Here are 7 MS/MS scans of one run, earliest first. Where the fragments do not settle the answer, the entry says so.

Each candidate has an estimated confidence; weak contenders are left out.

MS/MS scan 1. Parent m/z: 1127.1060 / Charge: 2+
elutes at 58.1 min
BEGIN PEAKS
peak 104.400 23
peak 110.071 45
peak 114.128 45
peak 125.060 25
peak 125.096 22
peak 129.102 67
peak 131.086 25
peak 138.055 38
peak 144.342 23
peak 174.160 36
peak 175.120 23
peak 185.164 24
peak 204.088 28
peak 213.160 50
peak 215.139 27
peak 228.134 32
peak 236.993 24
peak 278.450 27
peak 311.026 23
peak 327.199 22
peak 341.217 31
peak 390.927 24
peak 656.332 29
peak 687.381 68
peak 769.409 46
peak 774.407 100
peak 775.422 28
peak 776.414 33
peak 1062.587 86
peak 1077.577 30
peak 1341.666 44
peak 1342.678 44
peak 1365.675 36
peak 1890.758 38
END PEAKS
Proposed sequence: VLLNLGDSVTTDHISPAGSISR isolated at M+1
Match confidence: probable
Next best: nothing close
Formula: C96H162N28O34 | Calculated mass: 2251.1808 Da | Share of listed intensity explained: 37% | Cleavages seen: 6 of 21
Peak labels: 110.071 [immonium H]; 175.120 [y1]; 185.164 [a2]; 213.160 [b2]; 341.217 [int LLN]; 687.381 [y7]; 774.407 [y8]; 1341.666 [y13]; 1342.678 [y13 13C]; 1365.675 [b13]

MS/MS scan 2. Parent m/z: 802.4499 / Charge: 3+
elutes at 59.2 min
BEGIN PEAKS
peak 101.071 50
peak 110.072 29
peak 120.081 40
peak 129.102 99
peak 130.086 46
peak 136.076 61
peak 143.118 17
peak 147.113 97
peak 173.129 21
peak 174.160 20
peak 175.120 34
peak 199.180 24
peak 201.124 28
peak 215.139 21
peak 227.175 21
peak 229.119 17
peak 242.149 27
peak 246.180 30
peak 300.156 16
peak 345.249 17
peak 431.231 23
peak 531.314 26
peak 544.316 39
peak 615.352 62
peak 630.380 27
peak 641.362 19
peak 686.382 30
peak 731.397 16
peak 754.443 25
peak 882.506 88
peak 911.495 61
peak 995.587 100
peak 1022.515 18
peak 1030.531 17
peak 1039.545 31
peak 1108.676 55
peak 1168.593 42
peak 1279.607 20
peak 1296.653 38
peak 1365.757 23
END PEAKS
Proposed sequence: LLREELQLLQEQGSHVGEVVK isolated at M+1
Match confidence: confident
Next best: nothing close
Formula: C105H178N30O34 | Calculated mass: 2403.3122 Da | Share of listed intensity explained: 73% | Cleavages seen: 14 of 20 | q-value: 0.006
Peak labels: 101.071 [immonium Q]; 110.072 [immonium H]; 129.102 [y1-H2O]; 130.086 [y1-NH3]; 147.113 [y1]; 173.129 [y3++]; 199.180 [a2]; 201.124 [int EV-CO]; 227.175 [b2]; 229.119 [int EV]; 242.149 [int LQ]; 246.180 [y2]; 345.249 [y3]; 531.314 [y5]; 630.380 [y6]; 641.362 [b5]; 754.443 [b6]; 882.506 [b7]; 911.495 [y9]; 995.587 [b8]; 1022.515 [y10-NH3]; 1030.531 [b18++]; 1039.545 [y10]; 1108.676 [b9]; 1168.593 [y11]; 1296.653 [y12]; 1365.757 [b11]

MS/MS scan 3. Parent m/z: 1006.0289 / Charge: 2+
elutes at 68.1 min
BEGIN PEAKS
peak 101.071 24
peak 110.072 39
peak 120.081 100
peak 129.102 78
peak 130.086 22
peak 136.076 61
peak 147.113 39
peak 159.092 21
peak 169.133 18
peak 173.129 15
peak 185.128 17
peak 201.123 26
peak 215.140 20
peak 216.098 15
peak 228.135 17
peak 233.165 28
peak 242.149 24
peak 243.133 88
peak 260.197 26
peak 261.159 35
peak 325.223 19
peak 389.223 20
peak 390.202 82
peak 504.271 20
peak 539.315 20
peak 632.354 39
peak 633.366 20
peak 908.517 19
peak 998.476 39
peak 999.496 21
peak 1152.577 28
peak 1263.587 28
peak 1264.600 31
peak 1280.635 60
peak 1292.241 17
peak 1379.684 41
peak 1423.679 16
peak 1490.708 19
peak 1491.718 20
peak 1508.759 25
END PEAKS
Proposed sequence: LEFLQVQEDYIKDELK isolated at M+1
Match confidence: probable
Next best: LEFLQ[Deamidated]VQEDYIKDELK, unlikely
Either deamidation, or the instrument picked a heavier isotope.
Formula: C92H144N20O30 | Calculated mass: 2009.0357 Da | Share of listed intensity explained: 61% | Cleavages seen: 8 of 15 | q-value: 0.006
Peak labels for the leading candidate: 101.071 [immonium Q]; 120.081 [immonium F]; 129.102 [y1-H2O]; 130.086 [y1-NH3]; 136.076 [immonium Y]; 147.113 [y1]; 215.140 [a2]; 228.135 [int QV]; 233.165 [int FL-CO]; 242.149 [int LQ]; 243.133 [b2]; 260.197 [y2]; 261.159 [int FL]; 390.202 [b3]; 504.271 [y4]; 632.354 [y5]; 1152.577 [y9]; 1280.635 [y10]

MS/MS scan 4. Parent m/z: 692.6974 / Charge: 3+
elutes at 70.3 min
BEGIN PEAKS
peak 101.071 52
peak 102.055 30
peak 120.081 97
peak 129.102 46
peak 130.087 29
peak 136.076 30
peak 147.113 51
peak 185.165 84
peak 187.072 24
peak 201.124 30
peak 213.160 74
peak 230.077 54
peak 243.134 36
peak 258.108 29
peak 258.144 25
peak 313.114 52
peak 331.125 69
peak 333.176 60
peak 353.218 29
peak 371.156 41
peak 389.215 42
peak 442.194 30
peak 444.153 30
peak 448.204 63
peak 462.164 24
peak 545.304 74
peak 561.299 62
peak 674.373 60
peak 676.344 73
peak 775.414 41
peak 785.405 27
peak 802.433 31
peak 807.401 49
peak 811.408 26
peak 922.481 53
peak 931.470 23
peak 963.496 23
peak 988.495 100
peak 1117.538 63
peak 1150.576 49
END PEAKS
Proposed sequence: VIISAPSADAPMFVMGVNQK isolated at M+1
Match confidence: probable
Next best: nothing close
Formula: C92H151N23O27S2 | Calculated mass: 2074.0591 Da | Share of listed intensity explained: 55% | Cleavages seen: 9 of 19 | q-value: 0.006
Peak labels: 101.071 [immonium Q]; 120.081 [immonium F]; 129.102 [y1-H2O]; 130.087 [y1-NH3]; 147.113 [y1]; 185.165 [a2]; 187.072 [int AD]; 201.124 [int IS]; 213.160 [b2]; 258.108 [int ADA]; 258.144 [y2-NH3]; 371.156 [int PSAD]; 389.215 [y3]; 442.194 [int PSADA]; 545.304 [y5]; 676.344 [y6]; 775.414 [y7]; 922.481 [y8]; 988.495 [y19++]; 1150.576 [y10]

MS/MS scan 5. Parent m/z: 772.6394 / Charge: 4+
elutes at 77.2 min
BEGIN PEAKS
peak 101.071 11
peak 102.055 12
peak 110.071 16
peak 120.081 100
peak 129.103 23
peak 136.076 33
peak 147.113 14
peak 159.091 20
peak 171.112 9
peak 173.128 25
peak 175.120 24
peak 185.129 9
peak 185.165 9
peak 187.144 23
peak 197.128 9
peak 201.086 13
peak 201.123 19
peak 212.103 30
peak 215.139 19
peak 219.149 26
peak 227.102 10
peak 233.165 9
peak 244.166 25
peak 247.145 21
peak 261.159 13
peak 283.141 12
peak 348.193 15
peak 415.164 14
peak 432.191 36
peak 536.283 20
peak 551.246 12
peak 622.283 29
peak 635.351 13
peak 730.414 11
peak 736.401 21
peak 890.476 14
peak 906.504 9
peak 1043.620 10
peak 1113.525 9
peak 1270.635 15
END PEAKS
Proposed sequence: VFTLAESLGGFESLVEHPWSM[Oxidation]THASIPK isolated at M+1
Match confidence: possible
Next best: nothing close
Peak labels: 102.055 [immonium E]; 110.071 [immonium H]; 120.081 [immonium F]; 129.103 [y1-H2O]; 147.113 [y1]; 159.091 [immonium W]; 219.149 [a2]; 244.166 [y2]; 247.145 [b2]; 348.193 [b3]; 635.351 [y6-NH3]; 736.401 [y7-NH3]; 1113.525 [y20++]; 1270.635 [y11]

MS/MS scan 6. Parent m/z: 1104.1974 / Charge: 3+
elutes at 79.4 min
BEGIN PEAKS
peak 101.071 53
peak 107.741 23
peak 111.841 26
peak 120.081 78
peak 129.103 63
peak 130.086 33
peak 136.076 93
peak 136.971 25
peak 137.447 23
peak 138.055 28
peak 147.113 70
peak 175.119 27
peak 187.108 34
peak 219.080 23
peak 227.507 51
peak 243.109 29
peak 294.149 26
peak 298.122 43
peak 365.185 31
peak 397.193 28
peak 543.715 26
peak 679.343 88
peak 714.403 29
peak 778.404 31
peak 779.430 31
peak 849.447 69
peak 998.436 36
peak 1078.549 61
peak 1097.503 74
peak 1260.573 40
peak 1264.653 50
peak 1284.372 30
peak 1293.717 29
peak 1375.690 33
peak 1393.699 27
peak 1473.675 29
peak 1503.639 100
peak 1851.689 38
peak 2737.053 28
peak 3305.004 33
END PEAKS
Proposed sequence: VDAQNHWFVYNEPMSVQSVTQAVSNLAM[Oxidation]K isolated at M+1
Match confidence: likely
Next best: VDAQNHWFVYNEPMSVQ[Deamidated]SVTQAVSNLAM[Oxidation]K, unlikely
Either deamidation, or the instrument picked a heavier isotope.
Peak labels for the leading candidate: 101.071 [immonium Q]; 120.081 [immonium F]; 129.103 [y1-H2O]; 130.086 [y1-NH3]; 136.076 [immonium Y]; 147.113 [y1]; 187.108 [a2]; 219.080 [int MS]; 243.109 [int QN]; 294.149 [y2]; 365.185 [y3]; 679.343 [y6]; 778.404 [y7]; 849.447 [y8]; 998.436 [b8]; 1078.549 [y10]; 1097.503 [b9]; 1260.573 [b10]; 1264.653 [y12]; 1375.690 [y13-NH3]; 1503.639 [b12]

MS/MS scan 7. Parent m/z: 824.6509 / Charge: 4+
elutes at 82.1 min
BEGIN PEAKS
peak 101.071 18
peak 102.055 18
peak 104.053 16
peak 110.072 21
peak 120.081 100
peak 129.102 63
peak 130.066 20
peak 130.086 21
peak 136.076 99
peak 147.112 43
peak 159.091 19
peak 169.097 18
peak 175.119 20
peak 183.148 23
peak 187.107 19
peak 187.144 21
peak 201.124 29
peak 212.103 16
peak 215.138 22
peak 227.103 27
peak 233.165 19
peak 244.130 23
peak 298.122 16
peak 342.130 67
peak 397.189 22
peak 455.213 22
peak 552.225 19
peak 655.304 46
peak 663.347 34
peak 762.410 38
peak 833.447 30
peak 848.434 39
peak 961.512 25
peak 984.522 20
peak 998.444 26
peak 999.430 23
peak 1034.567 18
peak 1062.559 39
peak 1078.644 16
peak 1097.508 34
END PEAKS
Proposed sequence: VDAQNHWFVYNEPMSVQSVTQAVSNLAMK isolated at M+2
Match confidence: likely
Next best: VDAQNHWFVYN[Deamidated]EPMSVQSVTQAVSNLAMK isolated at M+1, unlikely
Either deamidation, or the instrument picked a heavier isotope.
Peak labels for the leading candidate: 101.071 [immonium Q]; 102.055 [immonium E]; 104.053 [immonium M]; 110.072 [immonium H]; 120.081 [immonium F]; 129.102 [y1-H2O]; 130.086 [y1-NH3]; 136.076 [immonium Y]; 147.112 [y1]; 159.091 [immonium W]; 187.107 [a2]; 201.124 [int VT]; 227.103 [int EP]; 663.347 [y6]; 762.410 [y7]; 833.447 [y8]; 961.512 [y9]; 998.444 [b8]; 1062.559 [y10]; 1097.508 [b9]

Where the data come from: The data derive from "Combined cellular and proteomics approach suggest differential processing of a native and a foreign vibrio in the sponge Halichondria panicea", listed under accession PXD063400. The material is from Halichondria panicea. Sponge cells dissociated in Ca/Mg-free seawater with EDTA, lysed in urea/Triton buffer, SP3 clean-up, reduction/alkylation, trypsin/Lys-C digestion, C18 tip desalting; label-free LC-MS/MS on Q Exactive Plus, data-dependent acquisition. Conditions of this sample: material: dissociated sponge cells. Protease used: trypsin. Mass spectrometer: Q Exactive Plus. Fragmentation method: HCD.